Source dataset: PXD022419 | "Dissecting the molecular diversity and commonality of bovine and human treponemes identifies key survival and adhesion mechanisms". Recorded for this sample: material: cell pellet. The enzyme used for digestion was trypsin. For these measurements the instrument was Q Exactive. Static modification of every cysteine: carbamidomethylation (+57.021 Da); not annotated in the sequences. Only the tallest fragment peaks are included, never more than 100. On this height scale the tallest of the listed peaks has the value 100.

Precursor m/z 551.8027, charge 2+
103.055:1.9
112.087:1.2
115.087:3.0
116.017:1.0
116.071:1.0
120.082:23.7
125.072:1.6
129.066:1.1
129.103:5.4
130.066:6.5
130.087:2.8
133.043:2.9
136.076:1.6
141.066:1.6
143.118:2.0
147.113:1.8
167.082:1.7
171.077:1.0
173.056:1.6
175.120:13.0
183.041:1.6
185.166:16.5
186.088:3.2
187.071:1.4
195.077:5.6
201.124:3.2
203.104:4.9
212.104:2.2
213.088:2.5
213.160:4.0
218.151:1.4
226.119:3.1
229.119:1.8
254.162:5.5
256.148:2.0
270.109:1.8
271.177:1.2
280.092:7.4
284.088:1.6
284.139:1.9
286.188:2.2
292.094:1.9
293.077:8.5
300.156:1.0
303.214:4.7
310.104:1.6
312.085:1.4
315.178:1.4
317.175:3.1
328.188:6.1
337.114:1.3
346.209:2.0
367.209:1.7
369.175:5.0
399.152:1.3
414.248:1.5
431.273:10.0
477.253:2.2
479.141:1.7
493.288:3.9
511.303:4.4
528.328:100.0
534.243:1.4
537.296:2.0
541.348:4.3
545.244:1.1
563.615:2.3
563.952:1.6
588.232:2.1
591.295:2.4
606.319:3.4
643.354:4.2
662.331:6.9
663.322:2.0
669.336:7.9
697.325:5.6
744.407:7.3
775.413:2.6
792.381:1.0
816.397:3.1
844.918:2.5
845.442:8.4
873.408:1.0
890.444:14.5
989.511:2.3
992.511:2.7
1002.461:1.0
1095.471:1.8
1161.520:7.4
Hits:
1) IVDIANMQAK	0.99
PTMs: none; Chemical formula: C47H83N13O15S; Calculated mass: 1101.5852 Da; Intensity explained: 18%; Source protein: Uncharacterized protein (HMPREF9195_02368, A0AA87TFG2); Precursor neutral mass: 1101.591 Da
Fragment ions:
- y1, 147.11
- y2, 218.15
- y3, 346.21
- y4, 477.25
- y5, 591.30
- y6, 662.33
- y7, 775.41
- y8, 890.44
- y9, 989.51
- b2, 213.16
- b3, 328.19
- y1-H2O, 129.10
- y1-NH3, 130.09
- y2-NH3, 201.12
- y8-NH3, 873.41
- a2, 185.17